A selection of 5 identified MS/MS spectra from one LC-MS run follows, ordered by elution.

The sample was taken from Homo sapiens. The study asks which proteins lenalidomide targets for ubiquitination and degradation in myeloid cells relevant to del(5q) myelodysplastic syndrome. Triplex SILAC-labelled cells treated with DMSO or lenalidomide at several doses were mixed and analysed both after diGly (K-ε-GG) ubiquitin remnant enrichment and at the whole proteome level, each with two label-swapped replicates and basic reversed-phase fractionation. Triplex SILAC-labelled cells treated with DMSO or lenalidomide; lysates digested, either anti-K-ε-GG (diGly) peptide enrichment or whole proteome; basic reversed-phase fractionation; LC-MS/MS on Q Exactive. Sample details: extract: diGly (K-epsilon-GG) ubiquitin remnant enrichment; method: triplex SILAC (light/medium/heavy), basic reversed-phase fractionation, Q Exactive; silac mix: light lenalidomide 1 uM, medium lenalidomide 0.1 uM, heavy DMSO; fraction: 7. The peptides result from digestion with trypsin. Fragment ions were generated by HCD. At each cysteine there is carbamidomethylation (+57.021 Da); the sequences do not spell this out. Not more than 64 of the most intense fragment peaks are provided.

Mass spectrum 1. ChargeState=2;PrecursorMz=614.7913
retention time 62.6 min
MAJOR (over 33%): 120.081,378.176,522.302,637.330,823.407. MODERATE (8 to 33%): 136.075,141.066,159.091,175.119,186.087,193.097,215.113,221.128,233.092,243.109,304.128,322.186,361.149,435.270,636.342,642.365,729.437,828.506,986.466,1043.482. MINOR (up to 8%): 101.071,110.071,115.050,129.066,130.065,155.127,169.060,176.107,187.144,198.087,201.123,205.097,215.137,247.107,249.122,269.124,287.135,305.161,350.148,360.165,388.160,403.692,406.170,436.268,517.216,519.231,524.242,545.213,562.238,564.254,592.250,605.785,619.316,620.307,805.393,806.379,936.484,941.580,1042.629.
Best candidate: GGAGYWN(+0.98)SLFR, secure, 99%
Modified residues: deamidation on N7
Intensity explained: 68%
Backbone bonds with an ion: 9 of 10
Source protein: Inositol 1,4,5-trisphosphate-gated calcium channel ITPR1 (ITPR1, Q14643)
Taxon: Homo sapiens
Labelled peaks: {"175.119": "y1", "322.186": "y2", "435.270": "y3", "522.302": "y4", "637.330": "y5", "823.407": "y6", "986.466": "y7", "115.050": "b2", "186.087": "b3", "243.109": "b4", "406.170": "b5", "592.250": "b6", "305.161": "y2-NH3", "619.316": "y5-H2O", "620.307": "y5-NH3", "805.393": "y6-H2O", "806.379": "y6-NH3", "403.692": "y6-NH3++", "388.160": "b5-H2O", "215.113": "a4", "378.176": "a5", "564.254": "a6", "605.785": "prec-H2O++", "101.071": "GA-CO internal", "129.066": "GA internal", "201.123": "SL internal", "350.148": "YW internal", "120.081": "immonium F", "136.075": "immonium Y", "159.091": "immonium W"}

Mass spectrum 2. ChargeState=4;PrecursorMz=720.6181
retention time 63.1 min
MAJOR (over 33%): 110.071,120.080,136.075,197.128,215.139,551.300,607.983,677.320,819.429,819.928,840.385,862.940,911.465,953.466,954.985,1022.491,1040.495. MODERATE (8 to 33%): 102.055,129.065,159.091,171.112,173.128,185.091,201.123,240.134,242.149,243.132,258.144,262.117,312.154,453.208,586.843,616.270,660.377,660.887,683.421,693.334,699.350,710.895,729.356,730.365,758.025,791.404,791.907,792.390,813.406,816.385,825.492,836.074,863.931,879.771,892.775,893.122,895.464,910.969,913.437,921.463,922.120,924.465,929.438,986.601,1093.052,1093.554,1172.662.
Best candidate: EISDLHYLSPSGCTFWGKKPWSRK, probable, 90%
Modified residues: only the fixed ones
Intensity explained: 60%
Backbone bonds with an ion: 10 of 23
Labelled peaks: {"986.601": "y8", "1172.662": "y9", "586.843": "y9++", "660.377": "y10++", "710.895": "y11++", "819.429": "y13++", "862.940": "y14++", "911.465": "y15++", "607.983": "y15+++", "954.985": "y16++", "1093.052": "y18++", "879.771": "y22+++", "243.132": "b2", "312.154": "b3-H2O", "677.320": "b6-H2O", "840.385": "b7-H2O", "953.466": "b8-H2O", "1040.495": "b9-H2O", "102.055": "a1", "215.139": "a2", "173.128": "IS-CO internal", "185.091": "SP internal", "201.123": "IS internal", "453.208": "SDLH internal", "110.071": "immonium H", "120.080": "immonium F", "136.075": "immonium Y", "159.091": "immonium W", "819.928": "y13++ isotope", "1093.554": "y18++ isotope"}

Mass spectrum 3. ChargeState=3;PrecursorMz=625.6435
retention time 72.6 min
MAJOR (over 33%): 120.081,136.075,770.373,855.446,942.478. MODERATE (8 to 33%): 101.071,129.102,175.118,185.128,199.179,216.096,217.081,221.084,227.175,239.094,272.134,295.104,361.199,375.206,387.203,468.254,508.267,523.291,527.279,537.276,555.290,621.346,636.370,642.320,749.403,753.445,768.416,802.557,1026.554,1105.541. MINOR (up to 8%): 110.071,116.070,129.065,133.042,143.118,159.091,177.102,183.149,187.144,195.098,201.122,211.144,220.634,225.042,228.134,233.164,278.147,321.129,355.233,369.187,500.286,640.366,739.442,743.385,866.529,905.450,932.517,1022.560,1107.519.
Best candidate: RDPVSSQYSSFLFWR, secure, 99%
Modified residues: none
Intensity explained: 59%
Backbone bonds with an ion: 13 of 14
Source protein: Protein AF1q (MLLT11, Q13015)
Taxon: Homo sapiens
Labelled peaks: {"175.118": "y1", "361.199": "y2", "508.267": "y3", "621.346": "y4", "768.416": "y5", "855.446": "y6", "942.478": "y7", "1105.541": "y8", "272.134": "b2", "369.187": "b3", "468.254": "b4", "555.290": "b5", "278.147": "b5++", "642.320": "b6", "770.373": "b7", "537.276": "b5-H2O", "216.096": "SQ internal", "101.071": "immonium Q", "120.081": "immonium F", "136.075": "immonium Y", "159.091": "immonium W"}

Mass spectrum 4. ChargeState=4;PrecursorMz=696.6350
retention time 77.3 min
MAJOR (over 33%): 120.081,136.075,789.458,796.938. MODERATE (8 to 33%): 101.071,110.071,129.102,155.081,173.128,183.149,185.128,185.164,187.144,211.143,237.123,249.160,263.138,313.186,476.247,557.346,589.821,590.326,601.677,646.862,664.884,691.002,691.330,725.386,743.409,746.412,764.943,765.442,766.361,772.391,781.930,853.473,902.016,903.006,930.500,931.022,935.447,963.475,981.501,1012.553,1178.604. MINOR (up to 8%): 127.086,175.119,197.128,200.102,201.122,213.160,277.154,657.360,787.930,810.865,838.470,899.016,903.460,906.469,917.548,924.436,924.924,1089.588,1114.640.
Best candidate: IAQYLATYGPITVTINM(+15.99)KPLQLYR, probable, 90%
Modified residues: oxidation on M17
Intensity explained: 57%
Backbone bonds with an ion: 11 of 23
Source protein: Cathepsin W (CTSW, P56202)
Taxon: Homo sapiens
Labelled peaks: {"175.119": "y1", "789.458": "y6", "917.548": "y7", "589.821": "y9++", "746.412": "y12++", "796.938": "y13++", "853.473": "y14++", "902.016": "y15++", "601.677": "y15+++", "185.128": "b2", "313.186": "b3", "476.247": "b4", "981.501": "b9", "764.943": "y13-CH4SO++", "787.930": "y13-H2O++", "1089.588": "y19-NH3++", "743.409": "b7-H2O", "906.469": "b8-H2O", "963.475": "b9-H2O", "127.086": "GP-CO internal", "155.081": "GP internal", "173.128": "TV-CO internal", "183.149": "PI-CO internal", "200.102": "AQ internal", "201.122": "TV internal", "211.143": "PI internal", "249.160": "YL-CO internal", "277.154": "YL internal", "101.071": "immonium Q", "136.075": "immonium Y", "590.326": "y9++ isotope", "765.442": "y13-CH4SO++ isotope"}

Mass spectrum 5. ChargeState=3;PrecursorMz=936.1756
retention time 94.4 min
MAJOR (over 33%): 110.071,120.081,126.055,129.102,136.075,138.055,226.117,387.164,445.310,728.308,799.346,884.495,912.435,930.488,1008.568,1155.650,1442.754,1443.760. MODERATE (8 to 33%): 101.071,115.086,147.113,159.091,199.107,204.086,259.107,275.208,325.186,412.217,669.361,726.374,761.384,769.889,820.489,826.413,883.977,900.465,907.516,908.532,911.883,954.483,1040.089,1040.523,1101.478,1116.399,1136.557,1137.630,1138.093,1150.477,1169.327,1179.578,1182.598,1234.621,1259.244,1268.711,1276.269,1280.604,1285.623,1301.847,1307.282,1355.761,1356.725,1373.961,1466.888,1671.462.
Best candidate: (-17.03)-QFQFGHALKPQVSSIFTSFLDGLKK, probable, 90%
Modified residues: cyclisation to pyroglutamate on the N-terminus
Intensity explained: 60%
Backbone bonds with an ion: 15 of 24
Source protein: Alkyldihydroxyacetonephosphate synthase, peroxisomal (AGPS, O00116)
Taxon: Homo sapiens
Labelled peaks: {"147.113": "y1", "275.208": "y2", "445.310": "y4", "820.489": "y7", "907.516": "y8", "1008.568": "y9", "1155.650": "y10", "1268.711": "y11", "1355.761": "y12", "883.977": "y16++", "1040.089": "y19++", "259.107": "b2", "387.164": "b3", "728.308": "b6", "799.346": "b7", "912.435": "b8", "1040.523": "b9", "726.374": "b13++", "769.889": "b14++", "129.102": "y1-H2O", "1137.630": "y10-H2O", "761.384": "b14-NH3++", "930.488": "prec-NH3+++", "226.117": "PQ internal", "325.186": "PQV internal", "412.217": "PQVS internal", "101.071": "immonium Q", "110.071": "immonium H", "120.081": "immonium F"}